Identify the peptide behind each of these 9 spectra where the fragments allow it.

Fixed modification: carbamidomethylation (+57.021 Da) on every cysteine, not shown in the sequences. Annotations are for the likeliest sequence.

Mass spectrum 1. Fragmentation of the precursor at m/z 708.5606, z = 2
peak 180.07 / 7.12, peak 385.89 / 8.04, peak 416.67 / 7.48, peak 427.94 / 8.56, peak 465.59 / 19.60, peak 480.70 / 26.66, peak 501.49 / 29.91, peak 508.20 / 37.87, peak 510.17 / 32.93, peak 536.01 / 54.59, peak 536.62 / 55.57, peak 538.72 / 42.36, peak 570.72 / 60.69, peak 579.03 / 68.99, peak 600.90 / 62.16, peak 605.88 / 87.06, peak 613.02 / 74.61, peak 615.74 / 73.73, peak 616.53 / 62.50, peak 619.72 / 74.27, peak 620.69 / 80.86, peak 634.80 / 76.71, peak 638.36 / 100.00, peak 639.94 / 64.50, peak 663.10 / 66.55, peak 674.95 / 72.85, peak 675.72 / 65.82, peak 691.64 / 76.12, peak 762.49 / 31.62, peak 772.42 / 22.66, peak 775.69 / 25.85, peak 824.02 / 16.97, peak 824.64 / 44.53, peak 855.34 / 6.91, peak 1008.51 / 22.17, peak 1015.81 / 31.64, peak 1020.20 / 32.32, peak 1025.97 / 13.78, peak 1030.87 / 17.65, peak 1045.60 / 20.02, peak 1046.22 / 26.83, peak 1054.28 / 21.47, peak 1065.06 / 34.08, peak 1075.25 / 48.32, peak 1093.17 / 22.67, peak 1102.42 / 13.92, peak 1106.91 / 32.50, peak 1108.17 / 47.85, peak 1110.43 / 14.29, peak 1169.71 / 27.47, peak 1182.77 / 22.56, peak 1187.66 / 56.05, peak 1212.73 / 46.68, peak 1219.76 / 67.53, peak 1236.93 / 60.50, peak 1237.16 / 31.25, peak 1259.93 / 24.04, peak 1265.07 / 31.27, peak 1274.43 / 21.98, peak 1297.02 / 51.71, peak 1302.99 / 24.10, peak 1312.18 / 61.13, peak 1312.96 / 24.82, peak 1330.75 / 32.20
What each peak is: no assignments
Potential peptides: not identified

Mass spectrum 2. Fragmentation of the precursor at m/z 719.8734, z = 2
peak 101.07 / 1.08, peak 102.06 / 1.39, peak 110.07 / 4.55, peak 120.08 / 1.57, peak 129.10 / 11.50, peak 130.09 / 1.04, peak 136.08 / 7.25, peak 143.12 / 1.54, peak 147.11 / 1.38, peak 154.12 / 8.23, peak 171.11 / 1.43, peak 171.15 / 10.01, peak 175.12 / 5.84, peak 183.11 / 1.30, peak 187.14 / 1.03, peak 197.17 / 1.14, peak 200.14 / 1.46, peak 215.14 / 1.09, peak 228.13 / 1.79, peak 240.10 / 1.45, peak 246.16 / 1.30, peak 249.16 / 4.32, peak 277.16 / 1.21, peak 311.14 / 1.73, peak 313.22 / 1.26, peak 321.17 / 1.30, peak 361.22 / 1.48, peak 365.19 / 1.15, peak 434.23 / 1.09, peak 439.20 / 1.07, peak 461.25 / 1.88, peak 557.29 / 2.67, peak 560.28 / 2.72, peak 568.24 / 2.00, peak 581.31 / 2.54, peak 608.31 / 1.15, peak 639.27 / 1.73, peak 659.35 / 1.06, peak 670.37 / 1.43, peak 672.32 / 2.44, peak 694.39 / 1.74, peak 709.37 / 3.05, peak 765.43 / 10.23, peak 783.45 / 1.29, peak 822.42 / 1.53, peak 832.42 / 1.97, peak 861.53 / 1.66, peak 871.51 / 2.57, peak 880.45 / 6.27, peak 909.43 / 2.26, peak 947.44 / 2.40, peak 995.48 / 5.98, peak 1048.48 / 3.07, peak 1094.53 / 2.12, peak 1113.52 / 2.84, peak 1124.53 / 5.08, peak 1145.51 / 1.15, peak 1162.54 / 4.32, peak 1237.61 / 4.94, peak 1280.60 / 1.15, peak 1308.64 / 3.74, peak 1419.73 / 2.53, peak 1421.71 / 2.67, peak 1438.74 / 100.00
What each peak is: 175.12 = y1, 871.51 = y7, 240.10 = b2, 311.14 = b3, 439.20 = b4, 568.24 = b5, 639.27 = b6, 670.37 = y5-NH3, 783.45 = y6-NH3, 1438.74 = precursor, 101.07 = Q immonium, 102.06 = E immonium
Potential peptides:
1. (pyro)-QQAQEALLENRR, probability 0.85
2. another sequence or form, probability 0.15
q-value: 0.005

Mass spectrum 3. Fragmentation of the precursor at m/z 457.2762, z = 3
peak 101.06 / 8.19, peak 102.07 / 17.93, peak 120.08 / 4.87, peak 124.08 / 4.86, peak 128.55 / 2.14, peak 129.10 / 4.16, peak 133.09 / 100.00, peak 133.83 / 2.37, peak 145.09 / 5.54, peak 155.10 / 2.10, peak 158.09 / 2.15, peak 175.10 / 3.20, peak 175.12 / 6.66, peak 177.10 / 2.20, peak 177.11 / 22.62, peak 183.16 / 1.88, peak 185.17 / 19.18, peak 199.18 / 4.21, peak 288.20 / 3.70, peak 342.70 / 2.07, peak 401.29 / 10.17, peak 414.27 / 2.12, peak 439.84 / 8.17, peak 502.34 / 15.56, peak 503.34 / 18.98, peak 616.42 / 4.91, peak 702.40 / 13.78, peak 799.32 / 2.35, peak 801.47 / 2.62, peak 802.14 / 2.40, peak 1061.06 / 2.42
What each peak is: 175.12 = y1, 288.20 = y2, 401.29 = y3, 158.09 = b2^2
Potential peptides:
1. KWIEDILALLR, probability 0.45
2. another sequence or form, probability 0.55

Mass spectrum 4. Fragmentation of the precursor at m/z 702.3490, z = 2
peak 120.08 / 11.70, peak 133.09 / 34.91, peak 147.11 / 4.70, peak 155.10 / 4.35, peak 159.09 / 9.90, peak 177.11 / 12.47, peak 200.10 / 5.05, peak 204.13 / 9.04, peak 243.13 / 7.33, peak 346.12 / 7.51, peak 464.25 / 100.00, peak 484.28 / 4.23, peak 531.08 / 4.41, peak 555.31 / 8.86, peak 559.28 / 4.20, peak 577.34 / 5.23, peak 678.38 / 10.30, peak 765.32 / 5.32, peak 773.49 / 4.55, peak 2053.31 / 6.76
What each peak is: no assignments
Potential peptides: unassigned

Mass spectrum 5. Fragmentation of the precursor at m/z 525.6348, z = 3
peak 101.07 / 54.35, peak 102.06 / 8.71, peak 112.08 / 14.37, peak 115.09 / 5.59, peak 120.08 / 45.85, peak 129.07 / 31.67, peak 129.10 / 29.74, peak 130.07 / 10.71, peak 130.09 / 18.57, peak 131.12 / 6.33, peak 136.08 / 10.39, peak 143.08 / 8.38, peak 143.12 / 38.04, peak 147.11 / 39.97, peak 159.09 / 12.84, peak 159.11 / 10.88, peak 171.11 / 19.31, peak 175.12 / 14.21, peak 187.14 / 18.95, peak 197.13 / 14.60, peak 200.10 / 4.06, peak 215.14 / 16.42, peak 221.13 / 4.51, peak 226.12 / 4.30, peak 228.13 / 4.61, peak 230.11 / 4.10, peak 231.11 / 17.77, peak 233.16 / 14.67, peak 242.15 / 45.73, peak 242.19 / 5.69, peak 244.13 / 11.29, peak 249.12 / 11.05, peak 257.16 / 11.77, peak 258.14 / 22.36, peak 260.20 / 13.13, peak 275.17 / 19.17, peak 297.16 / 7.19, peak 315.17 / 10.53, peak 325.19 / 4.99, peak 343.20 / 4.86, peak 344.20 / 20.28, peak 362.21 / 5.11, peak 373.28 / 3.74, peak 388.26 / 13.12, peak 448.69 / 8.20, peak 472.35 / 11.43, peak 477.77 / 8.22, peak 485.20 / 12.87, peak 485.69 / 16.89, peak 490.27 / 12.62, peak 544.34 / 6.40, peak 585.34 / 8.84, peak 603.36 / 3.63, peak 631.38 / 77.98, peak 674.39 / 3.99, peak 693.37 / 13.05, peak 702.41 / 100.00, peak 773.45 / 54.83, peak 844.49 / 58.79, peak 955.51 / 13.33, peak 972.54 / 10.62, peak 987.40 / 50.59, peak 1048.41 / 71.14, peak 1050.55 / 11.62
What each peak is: no assignments
Potential peptides: none found

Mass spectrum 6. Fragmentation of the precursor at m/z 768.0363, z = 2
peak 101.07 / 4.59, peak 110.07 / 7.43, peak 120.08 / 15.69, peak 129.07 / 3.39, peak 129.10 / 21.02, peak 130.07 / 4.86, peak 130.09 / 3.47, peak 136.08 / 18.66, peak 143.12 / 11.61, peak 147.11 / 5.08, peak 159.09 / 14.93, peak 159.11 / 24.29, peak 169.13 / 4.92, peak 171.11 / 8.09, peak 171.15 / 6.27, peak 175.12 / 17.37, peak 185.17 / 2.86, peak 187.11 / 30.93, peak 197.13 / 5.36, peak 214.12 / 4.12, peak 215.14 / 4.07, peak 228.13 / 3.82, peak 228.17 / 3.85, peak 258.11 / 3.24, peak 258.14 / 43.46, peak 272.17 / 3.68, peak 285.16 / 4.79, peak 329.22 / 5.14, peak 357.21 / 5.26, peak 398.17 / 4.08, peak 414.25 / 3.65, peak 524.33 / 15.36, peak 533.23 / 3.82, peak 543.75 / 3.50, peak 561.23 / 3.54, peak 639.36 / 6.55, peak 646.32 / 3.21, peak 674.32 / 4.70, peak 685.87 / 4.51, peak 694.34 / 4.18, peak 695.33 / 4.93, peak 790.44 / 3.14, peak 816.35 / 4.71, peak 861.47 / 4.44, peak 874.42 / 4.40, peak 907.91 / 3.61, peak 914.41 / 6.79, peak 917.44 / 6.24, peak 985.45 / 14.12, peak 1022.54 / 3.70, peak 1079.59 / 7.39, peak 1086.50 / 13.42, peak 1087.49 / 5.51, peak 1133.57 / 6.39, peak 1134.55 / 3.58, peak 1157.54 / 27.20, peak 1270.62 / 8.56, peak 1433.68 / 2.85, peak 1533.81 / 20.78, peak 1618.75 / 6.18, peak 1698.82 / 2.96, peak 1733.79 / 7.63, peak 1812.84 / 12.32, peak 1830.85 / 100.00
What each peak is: no assignments
Potential peptides: no reliable match

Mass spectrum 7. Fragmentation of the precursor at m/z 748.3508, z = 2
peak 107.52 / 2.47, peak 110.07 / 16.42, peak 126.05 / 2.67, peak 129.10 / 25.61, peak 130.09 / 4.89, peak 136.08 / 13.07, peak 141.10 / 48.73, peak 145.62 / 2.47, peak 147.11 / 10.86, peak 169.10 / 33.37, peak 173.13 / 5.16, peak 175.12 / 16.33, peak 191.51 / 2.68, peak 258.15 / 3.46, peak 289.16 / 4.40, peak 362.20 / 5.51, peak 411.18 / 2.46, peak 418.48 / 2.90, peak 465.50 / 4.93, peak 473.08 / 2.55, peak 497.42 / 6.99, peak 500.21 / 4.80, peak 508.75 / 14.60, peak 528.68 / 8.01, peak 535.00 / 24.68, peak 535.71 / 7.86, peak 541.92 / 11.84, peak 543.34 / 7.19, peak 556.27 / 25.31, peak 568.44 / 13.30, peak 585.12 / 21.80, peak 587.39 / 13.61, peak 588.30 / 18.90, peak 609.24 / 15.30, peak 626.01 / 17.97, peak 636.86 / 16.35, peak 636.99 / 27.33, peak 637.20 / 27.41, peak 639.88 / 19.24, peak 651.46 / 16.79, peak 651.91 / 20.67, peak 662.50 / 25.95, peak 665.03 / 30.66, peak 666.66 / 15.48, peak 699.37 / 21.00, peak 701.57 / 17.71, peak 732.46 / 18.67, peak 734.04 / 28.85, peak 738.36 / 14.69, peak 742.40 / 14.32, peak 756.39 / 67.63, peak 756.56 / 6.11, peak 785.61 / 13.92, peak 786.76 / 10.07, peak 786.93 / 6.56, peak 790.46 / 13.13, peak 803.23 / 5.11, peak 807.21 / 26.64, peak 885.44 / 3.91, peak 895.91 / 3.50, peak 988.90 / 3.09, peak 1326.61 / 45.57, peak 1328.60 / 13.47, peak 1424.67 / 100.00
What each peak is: no assignments
Potential peptides: unknown

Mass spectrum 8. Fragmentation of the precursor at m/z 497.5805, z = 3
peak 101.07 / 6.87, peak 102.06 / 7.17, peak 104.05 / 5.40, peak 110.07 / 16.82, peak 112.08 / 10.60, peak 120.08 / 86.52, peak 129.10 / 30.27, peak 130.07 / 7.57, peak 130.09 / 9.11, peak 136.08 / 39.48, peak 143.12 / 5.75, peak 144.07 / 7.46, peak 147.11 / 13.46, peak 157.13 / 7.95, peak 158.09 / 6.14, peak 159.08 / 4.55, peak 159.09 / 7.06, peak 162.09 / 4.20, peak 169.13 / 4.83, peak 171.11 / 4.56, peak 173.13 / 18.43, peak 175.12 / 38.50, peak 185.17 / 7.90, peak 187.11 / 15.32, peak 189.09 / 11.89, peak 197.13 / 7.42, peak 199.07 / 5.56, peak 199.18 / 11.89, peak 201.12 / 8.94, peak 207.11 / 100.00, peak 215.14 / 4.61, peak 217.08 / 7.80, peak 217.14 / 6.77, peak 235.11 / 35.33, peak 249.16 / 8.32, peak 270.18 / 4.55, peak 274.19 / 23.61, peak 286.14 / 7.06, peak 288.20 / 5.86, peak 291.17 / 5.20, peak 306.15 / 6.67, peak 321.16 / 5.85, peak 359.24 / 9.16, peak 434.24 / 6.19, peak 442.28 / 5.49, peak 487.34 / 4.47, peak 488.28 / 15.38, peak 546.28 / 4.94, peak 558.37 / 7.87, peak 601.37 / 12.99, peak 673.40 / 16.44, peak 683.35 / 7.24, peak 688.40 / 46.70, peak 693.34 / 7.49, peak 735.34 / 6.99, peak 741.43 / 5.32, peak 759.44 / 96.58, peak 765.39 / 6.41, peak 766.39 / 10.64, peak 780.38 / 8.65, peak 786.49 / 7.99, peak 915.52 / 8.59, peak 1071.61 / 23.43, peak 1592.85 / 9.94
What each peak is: no assignments
Potential peptides: unknown

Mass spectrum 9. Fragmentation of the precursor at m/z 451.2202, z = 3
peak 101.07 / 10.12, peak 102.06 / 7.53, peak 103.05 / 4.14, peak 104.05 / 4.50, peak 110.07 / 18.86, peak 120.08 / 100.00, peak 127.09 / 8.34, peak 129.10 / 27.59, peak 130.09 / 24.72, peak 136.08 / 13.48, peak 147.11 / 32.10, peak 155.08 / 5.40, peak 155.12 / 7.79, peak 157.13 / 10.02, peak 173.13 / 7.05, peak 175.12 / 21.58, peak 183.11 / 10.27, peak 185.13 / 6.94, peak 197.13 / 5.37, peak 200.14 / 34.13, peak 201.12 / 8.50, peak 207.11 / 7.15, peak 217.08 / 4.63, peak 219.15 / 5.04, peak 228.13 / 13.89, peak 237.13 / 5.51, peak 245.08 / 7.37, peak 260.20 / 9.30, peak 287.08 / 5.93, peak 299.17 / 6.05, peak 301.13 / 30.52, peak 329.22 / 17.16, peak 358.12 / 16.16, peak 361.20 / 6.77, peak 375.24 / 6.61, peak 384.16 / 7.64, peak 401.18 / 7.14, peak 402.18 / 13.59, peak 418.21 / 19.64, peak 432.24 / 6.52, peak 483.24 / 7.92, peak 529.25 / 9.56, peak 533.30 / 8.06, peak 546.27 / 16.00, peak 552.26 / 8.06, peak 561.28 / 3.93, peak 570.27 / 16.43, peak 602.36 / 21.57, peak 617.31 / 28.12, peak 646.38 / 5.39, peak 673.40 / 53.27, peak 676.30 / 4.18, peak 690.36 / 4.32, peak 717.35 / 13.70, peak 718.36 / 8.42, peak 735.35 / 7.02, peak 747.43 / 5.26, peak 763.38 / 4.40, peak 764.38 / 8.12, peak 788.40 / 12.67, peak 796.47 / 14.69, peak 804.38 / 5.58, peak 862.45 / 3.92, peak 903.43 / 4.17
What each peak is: no assignments
Potential peptides: unidentified

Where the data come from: The material is from Trypanosoma brucei. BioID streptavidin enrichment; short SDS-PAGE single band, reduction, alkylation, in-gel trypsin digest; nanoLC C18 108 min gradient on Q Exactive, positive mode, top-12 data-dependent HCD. Protease used: trypsin. Acquisition was done on Q Exactive. Note that fragments of known charge are reported as if singly charged.